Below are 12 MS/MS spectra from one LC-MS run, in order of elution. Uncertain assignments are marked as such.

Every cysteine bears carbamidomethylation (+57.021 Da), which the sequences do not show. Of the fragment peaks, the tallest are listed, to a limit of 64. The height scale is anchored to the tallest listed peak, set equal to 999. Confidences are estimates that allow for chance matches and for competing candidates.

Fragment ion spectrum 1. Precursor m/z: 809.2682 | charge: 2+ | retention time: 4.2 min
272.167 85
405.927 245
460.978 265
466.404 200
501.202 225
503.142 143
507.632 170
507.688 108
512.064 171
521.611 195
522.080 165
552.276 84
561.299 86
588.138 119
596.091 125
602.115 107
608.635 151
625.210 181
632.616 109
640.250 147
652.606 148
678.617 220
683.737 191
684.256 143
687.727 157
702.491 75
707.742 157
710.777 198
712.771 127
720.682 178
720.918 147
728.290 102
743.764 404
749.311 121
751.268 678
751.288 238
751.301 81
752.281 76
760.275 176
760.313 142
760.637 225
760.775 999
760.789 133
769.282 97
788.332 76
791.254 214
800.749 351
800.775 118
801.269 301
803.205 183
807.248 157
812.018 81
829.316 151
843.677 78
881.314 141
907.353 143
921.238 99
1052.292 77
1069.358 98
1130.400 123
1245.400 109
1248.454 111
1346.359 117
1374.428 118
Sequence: NEEDEGHS[Phospho]NSS[Phospho]PR
Confidence: medium
Runners-up: NEEDEGHSNS[Phospho]S[Phospho]PR (very low); NEEDEGHS[Phospho]NS[Phospho]SPR (very low)
Positional isomers that this scan does not fully resolve.
Peak annotations for the first candidate:
y2	272.167
y5	640.250
y6	807.248
y10	1245.400
y11	1374.428
y11++	687.727
b11	1346.359
parent-H3PO4++	760.275
parent-NH3++	800.749

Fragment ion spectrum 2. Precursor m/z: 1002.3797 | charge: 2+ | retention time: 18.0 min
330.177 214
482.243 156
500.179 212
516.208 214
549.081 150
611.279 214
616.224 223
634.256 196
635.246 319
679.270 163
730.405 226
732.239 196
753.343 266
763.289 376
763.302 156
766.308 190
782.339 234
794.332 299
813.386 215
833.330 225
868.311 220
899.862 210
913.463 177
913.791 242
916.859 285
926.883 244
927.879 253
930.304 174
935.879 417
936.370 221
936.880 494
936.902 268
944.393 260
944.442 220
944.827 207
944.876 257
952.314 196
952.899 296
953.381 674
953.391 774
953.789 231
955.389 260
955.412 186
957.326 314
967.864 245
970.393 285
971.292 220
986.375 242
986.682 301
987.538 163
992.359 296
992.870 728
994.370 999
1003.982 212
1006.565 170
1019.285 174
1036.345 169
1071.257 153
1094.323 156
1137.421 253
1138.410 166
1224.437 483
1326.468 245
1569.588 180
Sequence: QQGSDYTSTS[Phospho]EEEYGSR
Confidence: medium
Runners-up: QQGSDYTST[Phospho]SEEEYGSR (very low)
Positional isomers that this scan does not fully resolve.
Peak annotations for the first candidate:
y4	482.243
y5	611.279
y8	1036.345
y9	1137.421
y10	1224.437
b5	516.208
b6	679.270
b7-NH3	763.289
parent-H3PO4++	953.391

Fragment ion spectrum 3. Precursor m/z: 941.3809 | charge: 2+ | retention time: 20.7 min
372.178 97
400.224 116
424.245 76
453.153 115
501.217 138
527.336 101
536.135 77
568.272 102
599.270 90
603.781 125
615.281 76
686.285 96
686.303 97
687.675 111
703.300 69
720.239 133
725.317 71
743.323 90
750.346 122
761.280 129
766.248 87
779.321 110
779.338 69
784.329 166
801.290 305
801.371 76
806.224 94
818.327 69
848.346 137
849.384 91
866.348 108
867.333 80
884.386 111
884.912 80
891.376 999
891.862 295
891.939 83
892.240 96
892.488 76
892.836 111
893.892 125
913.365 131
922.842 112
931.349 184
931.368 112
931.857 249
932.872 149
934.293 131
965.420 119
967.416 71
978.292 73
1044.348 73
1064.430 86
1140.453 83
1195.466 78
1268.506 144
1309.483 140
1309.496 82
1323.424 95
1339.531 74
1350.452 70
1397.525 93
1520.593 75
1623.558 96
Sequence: GEELGGAEGDTSS[Phospho]PDPAGR
Confidence: medium
Runners-up: GEELGGAEGDTS[Phospho]SPDPAGR (very low)
Positional isomers that this scan does not fully resolve.
Peak annotations for the first candidate:
y4	400.224
y7	779.321
y8	866.348
y12	1268.506
y13	1339.531
y17++	848.346
b8	743.323
y10-H2O	1064.430
b8-H2O	725.317
parent-NH3++	932.872

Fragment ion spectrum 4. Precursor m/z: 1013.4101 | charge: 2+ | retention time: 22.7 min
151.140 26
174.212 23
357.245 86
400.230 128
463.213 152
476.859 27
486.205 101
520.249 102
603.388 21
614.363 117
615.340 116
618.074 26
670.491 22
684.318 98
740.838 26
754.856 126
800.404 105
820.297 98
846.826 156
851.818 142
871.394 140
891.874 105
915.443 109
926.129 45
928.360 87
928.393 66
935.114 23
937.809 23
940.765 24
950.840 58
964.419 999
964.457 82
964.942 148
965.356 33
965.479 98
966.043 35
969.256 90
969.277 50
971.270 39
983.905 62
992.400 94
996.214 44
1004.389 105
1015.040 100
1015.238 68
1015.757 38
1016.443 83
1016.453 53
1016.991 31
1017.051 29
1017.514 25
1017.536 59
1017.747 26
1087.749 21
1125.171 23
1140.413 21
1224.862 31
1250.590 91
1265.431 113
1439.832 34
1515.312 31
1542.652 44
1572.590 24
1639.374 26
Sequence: VAYEGS[Phospho]DS[Phospho]EKGEGAEPLK
Confidence: fairly high
Peak annotations:
y3	357.245
y8	800.404
y15++	846.826
y16++	928.360
b4	463.213
b5	520.249
b8	969.256
b11-H2O	1265.431
parent-H3PO4++	964.419
parent-H2O++	1004.389

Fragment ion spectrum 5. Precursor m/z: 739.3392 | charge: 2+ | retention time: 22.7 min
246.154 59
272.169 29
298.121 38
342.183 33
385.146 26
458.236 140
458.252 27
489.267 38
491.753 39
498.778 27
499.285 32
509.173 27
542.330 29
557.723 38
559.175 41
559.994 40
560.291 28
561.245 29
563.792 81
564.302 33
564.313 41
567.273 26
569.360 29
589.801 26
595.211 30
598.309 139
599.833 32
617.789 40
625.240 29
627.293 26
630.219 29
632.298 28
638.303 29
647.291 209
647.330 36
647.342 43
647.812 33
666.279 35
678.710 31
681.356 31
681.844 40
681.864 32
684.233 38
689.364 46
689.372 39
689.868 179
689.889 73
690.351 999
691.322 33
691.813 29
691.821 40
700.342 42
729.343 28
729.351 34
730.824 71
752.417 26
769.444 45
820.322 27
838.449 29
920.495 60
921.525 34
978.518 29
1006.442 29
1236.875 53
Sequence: SPS[Phospho]MPENLNRPR
Confidence: fairly high
Peak annotations:
y2	272.169
y6	769.444
y9++	563.792
y10++	647.291
y6-NH3	752.417
y8-NH3	978.518
y8-H2O++	489.267
y10-H3PO4++	598.309
parent-H3PO4++	690.351
parent-NH3++	730.824

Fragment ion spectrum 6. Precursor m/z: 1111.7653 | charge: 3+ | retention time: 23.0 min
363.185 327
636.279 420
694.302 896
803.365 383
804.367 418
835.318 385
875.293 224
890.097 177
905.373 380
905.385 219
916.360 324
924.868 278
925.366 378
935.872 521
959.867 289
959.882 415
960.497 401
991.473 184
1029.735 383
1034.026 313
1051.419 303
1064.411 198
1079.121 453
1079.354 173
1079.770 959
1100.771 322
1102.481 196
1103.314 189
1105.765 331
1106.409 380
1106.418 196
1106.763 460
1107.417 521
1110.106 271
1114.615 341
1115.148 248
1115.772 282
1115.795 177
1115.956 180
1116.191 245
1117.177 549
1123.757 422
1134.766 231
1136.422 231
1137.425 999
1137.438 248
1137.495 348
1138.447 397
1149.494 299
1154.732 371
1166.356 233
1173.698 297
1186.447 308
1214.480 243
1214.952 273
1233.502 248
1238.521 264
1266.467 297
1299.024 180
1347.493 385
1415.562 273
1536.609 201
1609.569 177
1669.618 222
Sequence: GYNHGQGSYSYSNSYNS[Phospho]PGGGGGSDYNYESK
Confidence: low
Runners-up: GYNHGQGSYSYSNS[Phospho]YNSPGGGGGSDYNYESK (very low); GYNHGQGSYSYSNSY[Phospho]NSPGGGGGSDYNYESK (very low)
Positional isomers that this scan does not fully resolve.
Peak annotations for the first candidate:
y3	363.185
y6	803.365
y12	1233.502
y14++	694.302
y17++	916.360
y18++	959.867
b10	1051.419
b11	1214.480
b13	1415.562
b22++	1136.422
b26++	1347.493
b17-H3PO4++	924.868
b23-H3PO4++	1115.956
parent-H3PO4+++	1079.121
parent-H2O+++	1105.765
b17-H3PO4++ 13C	925.366

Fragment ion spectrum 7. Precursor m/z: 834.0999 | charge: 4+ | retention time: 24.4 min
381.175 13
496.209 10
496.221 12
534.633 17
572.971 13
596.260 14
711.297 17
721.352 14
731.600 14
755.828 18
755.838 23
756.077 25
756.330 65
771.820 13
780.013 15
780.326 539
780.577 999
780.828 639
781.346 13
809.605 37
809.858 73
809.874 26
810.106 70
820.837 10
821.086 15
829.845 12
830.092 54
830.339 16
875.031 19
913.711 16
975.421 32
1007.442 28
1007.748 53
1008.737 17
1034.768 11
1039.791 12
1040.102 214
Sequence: SQPPGEDS[Phospho]DTDVDDDS[Phospho]RPPGRPAEVHLER
Confidence: very low
Runners-up: S[Phospho]QPPGEDSDTDVDDDS[Phospho]RPPGRPAEVHLER (very low); SQPPGEDSDT[Phospho]DVDDDS[Phospho]RPPGRPAEVHLER (very low); SQPPGEDS[Phospho]DT[Phospho]DVDDDSRPPGRPAEVHLER (very low)
Positional isomers that this scan does not fully resolve.
Peak annotations for the first candidate:
y22+++	875.031
y26+++	1007.748
y27+++	1040.102
b6	596.260
b7	711.297
b8-H3PO4	780.326
parent-H3PO4++++	809.605
parent-NH3++++	829.845
int. PPGE	381.175
parent-H3PO4++++ 13C	809.858
parent-H3PO4++++ 13C2	810.106

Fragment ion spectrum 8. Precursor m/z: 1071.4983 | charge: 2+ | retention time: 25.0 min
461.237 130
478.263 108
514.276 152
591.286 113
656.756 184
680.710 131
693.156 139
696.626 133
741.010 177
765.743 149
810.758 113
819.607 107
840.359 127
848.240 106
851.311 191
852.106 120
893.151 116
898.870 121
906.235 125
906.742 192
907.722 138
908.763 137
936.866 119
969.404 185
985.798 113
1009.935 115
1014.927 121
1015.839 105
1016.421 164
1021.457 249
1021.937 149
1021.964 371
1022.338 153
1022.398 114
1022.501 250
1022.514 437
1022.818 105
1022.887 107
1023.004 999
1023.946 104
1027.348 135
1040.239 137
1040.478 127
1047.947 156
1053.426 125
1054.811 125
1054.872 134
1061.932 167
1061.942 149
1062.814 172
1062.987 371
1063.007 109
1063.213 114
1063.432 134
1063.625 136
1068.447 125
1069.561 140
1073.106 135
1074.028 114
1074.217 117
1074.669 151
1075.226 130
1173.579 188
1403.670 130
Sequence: S[Phospho]RTSVQTEDDQLIAGQSAR
Confidence: very low
Runners-up: SRTS[Phospho]VQTEDDQLIAGQSAR (very low); SRT[Phospho]SVQTEDDQLIAGQSAR (very low)
Positional isomers that this scan does not fully resolve.
Peak annotations for the first candidate:
y11	1173.579
y13	1403.670
b7	840.359
b8	969.404
parent-H3PO4++	1022.501
parent-NH3++	1062.987

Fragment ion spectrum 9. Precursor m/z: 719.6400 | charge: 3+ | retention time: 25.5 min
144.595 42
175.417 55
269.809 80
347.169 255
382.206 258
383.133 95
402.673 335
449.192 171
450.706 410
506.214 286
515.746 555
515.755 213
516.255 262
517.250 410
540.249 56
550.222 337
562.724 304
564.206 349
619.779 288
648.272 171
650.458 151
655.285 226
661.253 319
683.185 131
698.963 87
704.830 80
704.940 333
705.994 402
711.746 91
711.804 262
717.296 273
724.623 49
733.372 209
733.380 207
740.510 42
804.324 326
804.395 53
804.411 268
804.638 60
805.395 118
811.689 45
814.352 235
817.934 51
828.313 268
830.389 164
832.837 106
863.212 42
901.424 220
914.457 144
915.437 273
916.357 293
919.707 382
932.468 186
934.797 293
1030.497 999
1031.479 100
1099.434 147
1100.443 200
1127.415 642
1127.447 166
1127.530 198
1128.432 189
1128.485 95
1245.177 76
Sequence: KSS[Phospho]PPASS[Phospho]PQPEAPTSSWR
Confidence: low
Runners-up: KS[Phospho]SPPASS[Phospho]PQPEAPTSSWR (very low); KSS[Phospho]PPAS[Phospho]SPQPEAPTSSWR (very low); KS[Phospho]SPPAS[Phospho]SPQPEAPTSSWR (very low)
Positional isomers that this scan does not fully resolve.
Peak annotations for the first candidate:
y6	733.372
y7	804.395
y9	1030.497
y9++	515.755
y12++	711.804
b3	383.133
b6	648.272
b10	1127.415
b10++	564.206
y4-H2O	517.250
y8-H2O	915.437
b4-H3PO4	382.206
b7-H2O	717.296
b8-H3PO4	804.324
b8-H3PO4++	402.673
y9++ 13C	516.255

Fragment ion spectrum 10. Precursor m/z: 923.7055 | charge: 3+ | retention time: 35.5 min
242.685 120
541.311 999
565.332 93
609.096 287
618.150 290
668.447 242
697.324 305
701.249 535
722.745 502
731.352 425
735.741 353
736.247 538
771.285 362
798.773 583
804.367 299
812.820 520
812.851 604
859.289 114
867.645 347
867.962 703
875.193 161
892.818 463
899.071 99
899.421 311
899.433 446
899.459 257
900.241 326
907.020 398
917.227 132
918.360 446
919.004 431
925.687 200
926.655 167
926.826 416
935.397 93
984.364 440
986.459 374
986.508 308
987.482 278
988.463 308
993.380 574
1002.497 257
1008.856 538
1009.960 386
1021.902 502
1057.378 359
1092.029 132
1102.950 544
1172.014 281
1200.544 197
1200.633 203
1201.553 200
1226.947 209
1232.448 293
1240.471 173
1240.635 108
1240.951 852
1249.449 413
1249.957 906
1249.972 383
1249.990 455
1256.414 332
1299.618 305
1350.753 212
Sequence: YDS[Phospho]DGDKS[Phospho]DDLVVDVSNEDPATPR
Confidence: medium
Runners-up: Y[Phospho]DSDGDKS[Phospho]DDLVVDVSNEDPATPR (very low)
Positional isomers that this scan does not fully resolve.
Peak annotations for the first candidate:
y5	541.311
y8	899.421
y9	986.459
y11	1200.544
y12	1299.618
b5	618.150
b12++	735.741
b18++	1057.378
b22++	1249.449
y18-H2O++	1009.960
b16-H2O++	926.826
b22-H2O++	1240.471
b22-NH3++	1240.951
b12++ 13C	736.247
y11 13C	1201.553
b22++ 13C	1249.957

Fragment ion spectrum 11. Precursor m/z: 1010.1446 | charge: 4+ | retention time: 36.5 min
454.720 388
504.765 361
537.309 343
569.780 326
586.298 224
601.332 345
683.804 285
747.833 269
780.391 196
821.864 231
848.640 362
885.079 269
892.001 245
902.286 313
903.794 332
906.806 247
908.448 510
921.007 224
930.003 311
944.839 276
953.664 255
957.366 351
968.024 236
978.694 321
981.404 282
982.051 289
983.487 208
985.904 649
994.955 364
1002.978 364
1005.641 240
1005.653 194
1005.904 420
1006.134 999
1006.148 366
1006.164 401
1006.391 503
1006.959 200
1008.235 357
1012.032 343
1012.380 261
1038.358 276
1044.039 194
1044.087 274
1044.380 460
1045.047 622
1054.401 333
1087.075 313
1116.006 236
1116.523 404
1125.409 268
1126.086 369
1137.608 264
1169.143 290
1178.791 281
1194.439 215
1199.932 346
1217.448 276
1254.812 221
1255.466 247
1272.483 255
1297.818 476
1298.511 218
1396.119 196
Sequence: RSDVQEES[Phospho]EGS[Phospho]DTDDNKDSAAFEDNEVQDEFLEK
Confidence: very low
Runners-up: RSDVQEES[Phospho]EGSDTDDNKDS[Phospho]AAFEDNEVQDEFLEK (very low); RSDVQEESEGS[Phospho]DTDDNKDS[Phospho]AAFEDNEVQDEFLEK (very low); RSDVQEES[Phospho]EGSDT[Phospho]DDNKDSAAFEDNEVQDEFLEK (very low)
Positional isomers that this scan does not fully resolve.
Peak annotations for the first candidate:
y6	780.391
y7	908.448
y7++	454.720
y12++	747.833
b5	586.298
b22++	1272.483
b22+++	848.640
b24+++	930.003
b25+++	968.024
b27+++	1044.039
b32+++	1254.812
b33+++	1297.818
parent-H2O++++	1005.641
parent-NH3++++	1005.904
parent-NH3++++ 13C	1006.148
parent-NH3++++ 13C2	1006.391
b27+++ 13C	1044.380

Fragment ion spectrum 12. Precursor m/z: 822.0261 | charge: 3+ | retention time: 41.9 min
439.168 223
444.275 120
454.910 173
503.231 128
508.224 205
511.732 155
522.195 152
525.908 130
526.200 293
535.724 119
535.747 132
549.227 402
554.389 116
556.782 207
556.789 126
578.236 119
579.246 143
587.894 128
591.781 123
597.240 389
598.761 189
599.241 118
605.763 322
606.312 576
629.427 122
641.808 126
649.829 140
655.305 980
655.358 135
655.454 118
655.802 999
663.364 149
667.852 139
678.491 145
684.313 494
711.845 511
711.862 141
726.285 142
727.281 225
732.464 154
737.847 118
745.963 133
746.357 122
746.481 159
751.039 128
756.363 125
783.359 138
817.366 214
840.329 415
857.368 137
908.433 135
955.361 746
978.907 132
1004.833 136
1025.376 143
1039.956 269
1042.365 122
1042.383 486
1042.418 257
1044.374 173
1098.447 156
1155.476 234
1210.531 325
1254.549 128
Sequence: [Gln->pyro-Glu]-QSGSFRYLQGM[Oxidation]LEAGEGGAPS[Phospho]SR
Confidence: very low
Runners-up: [Gln->pyro-Glu]-QSGSFRYLQGM[Oxidation]LEAGEGGAPSS[Phospho]R (very low); [Gln->pyro-Glu]-QSGSFRY[Phospho]LQGM[Oxidation]LEAGEGGAPSSR (very low); [Gln->pyro-Glu]-QS[Phospho]GSFRYLQGM[Oxidation]LEAGEGGAPSSR (very low)
Positional isomers that this scan does not fully resolve.
Peak annotations for the first candidate:
y4	526.200
y5	597.240
y8	840.329
y11++	549.227
y12	1210.531
y12++	605.763
b11	1254.549
b12++	684.313

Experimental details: Source organism: Homo sapiens. Sample details: strain: HEK293T; material: cell lysate; extract: TiO2 phosphopeptide enrichment; genotype: GFP only (control). The digest was prepared with trypsin.